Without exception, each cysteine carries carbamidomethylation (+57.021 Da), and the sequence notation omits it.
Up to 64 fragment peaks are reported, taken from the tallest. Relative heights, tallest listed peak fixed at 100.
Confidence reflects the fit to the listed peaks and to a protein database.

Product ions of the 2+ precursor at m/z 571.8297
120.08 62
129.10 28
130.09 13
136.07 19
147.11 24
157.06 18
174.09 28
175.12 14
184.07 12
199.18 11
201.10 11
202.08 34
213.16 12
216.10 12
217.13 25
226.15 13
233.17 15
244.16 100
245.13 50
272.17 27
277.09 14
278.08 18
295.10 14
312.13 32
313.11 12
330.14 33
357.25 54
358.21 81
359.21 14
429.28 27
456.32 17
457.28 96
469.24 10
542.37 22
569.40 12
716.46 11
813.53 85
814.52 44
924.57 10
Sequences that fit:
1. NSQPFLVLPK [99%]
Formula: C54H87N13O14
Share of listed intensity explained: 75%
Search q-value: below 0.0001
Source protein: Protein Niban 1 (Niban1, Q9ESN0)
Organism: Rattus norvegicus
Neutral mass: 1141.645 Da
Order taken from the database: N1-S2
Fragment annotation:
120.08 62 F immonium
129.10 28 y1-H2O
130.09 13 y1-NH3
136.07 19 ?
147.11 24 y1
157.06 18 ?
174.09 28 a2
175.12 14 ?
184.07 12 b2-H2O
199.18 11 ?
201.10 11 ?
202.08 34 b2
213.16 12 internal LV
216.10 12 internal SQ
217.13 25 internal PF-CO
226.15 13 y2-H2O
233.17 15 ?
244.16 100 y2
245.13 50 internal PF
272.17 27 ?
277.09 14 ?
278.08 18 ?
295.10 14 ?
312.13 32 b3-H2O
313.11 12 b3-NH3
330.14 33 b3
357.25 54 y3
358.21 81 internal PFL
359.21 14 ?
429.28 27 ?
456.32 17 y4
457.28 96 internal PFLV
469.24 10 ?
542.37 22 ?
569.40 12 y5
716.46 11 y6
813.53 85 y7
814.52 44 ?
924.57 10 y8-NH3

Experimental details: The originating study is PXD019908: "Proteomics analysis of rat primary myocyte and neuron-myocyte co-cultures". The sample derives from Rattus norvegicus. Digestion: trypsin. Spectrometer: Q Exactive.